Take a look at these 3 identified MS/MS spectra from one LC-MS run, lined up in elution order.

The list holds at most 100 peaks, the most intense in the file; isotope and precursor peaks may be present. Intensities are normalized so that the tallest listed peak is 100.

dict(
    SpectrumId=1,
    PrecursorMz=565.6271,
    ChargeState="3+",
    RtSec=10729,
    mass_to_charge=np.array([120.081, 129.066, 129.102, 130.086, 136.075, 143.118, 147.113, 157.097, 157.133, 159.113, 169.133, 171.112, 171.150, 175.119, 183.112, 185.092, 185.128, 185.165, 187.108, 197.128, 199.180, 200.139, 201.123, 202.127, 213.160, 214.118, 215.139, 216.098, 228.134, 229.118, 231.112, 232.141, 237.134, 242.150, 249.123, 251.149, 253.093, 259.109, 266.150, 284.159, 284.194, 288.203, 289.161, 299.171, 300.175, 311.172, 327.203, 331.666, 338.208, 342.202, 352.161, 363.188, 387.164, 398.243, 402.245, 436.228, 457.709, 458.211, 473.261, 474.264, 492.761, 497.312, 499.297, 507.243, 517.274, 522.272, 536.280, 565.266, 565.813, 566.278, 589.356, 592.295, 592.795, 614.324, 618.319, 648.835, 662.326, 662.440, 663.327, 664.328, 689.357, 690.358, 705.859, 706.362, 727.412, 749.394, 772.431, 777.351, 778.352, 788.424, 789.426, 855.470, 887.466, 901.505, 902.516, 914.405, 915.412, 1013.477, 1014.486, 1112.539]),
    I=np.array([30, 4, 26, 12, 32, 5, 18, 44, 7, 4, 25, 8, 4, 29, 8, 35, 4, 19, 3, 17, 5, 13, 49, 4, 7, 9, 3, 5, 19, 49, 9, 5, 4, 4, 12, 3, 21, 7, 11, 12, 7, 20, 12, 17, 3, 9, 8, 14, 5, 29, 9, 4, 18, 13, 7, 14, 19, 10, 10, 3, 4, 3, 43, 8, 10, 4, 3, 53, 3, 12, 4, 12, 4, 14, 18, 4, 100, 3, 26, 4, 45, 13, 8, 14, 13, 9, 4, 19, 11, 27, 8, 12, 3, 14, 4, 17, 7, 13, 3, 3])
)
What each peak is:
y1 175.119
y2 232.141
y4 436.228
y6 662.326
y6++ 331.666
y7 777.351
y8 914.405
y8++ 457.709
y9 1013.477
y9++ 507.243
y10 1112.539
y11++ 592.295
y12++ 648.835
y13++ 705.859
y15+++ 536.280
b2 185.092
b3 284.159
b3-H2O 266.150
a2 157.097
int(LAV) 284.194
int(NLA) 299.171
int(PVN) 311.172
int(VNL) 327.203
int(VHD) 352.161
immonium F 120.081
int(NLA) isotope 300.175
y8++ isotope 458.211
y11++ isotope 592.795
y6 isotope 663.327
y6 2nd isotope 664.328
y13++ isotope 706.362
y7 isotope 778.352
y8 isotope 915.412
y9 isotope 1014.486
Peptide call: SPVNLAVVHDPEGFGR isolated at M+1 - 99%

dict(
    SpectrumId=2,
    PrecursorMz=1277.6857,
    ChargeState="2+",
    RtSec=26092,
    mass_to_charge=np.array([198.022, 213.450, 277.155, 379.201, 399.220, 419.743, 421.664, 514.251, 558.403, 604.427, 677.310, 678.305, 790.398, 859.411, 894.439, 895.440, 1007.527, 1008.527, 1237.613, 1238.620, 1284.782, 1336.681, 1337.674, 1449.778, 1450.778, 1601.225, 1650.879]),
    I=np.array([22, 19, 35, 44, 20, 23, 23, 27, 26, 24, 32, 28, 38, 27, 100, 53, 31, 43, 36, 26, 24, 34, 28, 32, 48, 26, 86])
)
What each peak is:
y3 379.201
y8 894.439
y9 1007.527
y11 1237.613
y12 1336.681
y13 1449.778
b2 277.155
b6 677.310
b7 790.398
y8 isotope 895.440
y9 isotope 1008.527
y11 isotope 1238.620
y12 isotope 1337.674
y13 isotope 1450.778
Peptide call: IYIDDGLISLLVTEIGPDFVMTK isolated at M+2 - 90%

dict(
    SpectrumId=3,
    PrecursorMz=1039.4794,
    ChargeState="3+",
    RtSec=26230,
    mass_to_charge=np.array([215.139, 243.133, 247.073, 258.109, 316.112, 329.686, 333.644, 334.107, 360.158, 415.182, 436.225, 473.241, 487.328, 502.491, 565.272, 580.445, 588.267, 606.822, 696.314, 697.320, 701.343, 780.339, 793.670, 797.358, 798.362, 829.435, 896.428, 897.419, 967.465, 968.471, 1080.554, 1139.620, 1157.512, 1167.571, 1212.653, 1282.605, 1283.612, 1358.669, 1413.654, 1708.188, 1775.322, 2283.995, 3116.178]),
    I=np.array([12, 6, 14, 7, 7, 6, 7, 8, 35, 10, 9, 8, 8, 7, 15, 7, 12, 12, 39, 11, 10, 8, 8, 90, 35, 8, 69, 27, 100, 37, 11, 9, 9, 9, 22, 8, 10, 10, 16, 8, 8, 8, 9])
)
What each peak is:
y3 436.225
y4 565.272
y5 696.314
y6 797.358
y7 896.428
y8 967.465
y9 1080.554
y10 1167.571
y11 1282.605
y12 1413.654
b2 247.073
b3 360.158
b4 473.241
b5 588.267
b6 701.343
y6-NH3 780.339
b10-H2O 1157.512
int(TI) 215.139
int(LE) 243.133
int(DAE) 316.112
int(MDS) 334.107
int(DAEV) 415.182
y5 isotope 697.320
y6 isotope 798.362
y8 isotope 968.471
y11 isotope 1283.612
Peptide call: MDLIDLEDETIDAEVMDSLAVTMENFR isolated at M+1 - 99%

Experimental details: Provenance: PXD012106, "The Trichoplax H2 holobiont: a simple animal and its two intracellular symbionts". Species of origin: Trichoplax sp. H2. Sample details: material: whole animals. Cleaved with trypsin. Acquisition: HCD on Q Exactive.